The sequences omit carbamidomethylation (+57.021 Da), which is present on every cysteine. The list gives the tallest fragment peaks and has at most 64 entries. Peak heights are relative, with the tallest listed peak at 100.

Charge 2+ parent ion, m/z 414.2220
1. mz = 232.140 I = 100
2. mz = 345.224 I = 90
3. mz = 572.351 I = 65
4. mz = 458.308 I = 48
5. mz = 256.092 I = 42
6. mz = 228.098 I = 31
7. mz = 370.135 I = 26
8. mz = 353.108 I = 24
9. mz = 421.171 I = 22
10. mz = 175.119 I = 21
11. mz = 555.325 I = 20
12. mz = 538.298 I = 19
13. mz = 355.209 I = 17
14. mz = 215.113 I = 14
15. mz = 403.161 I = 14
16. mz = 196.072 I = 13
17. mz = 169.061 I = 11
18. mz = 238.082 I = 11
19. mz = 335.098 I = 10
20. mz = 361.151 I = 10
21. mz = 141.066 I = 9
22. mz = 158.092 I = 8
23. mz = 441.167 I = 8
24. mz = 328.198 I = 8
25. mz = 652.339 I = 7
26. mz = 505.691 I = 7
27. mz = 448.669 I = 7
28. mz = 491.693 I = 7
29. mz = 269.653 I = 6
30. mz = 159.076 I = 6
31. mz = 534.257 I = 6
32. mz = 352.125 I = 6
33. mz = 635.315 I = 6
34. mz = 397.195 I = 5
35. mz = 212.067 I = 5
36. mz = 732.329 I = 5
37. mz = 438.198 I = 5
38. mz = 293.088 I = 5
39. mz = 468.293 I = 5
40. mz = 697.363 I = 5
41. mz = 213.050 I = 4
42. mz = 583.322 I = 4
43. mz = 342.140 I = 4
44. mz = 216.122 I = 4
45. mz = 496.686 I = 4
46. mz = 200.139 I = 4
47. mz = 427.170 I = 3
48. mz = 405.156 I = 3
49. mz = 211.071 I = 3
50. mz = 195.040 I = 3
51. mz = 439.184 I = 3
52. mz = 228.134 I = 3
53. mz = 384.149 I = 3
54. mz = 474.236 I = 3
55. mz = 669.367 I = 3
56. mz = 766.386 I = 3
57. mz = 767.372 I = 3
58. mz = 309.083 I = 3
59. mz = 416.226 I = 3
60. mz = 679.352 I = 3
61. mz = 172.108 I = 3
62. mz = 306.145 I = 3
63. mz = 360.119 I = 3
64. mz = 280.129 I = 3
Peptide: unknown
Precursor neutral mass: 826.429 Da

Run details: The study examines post-translational modifications (phosphorylation, ubiquitination, acetylation) of recombinant Hsp70 proteins produced in different expression systems, and whether these modifications alter their functional properties. Purified proteins were separated by SDS-PAGE and gel sections were analysed by LC-MS/MS with an inclusion list of predicted modified peptides. Sample details: extract: in-gel trypsin digest. Recorded on Q Exactive.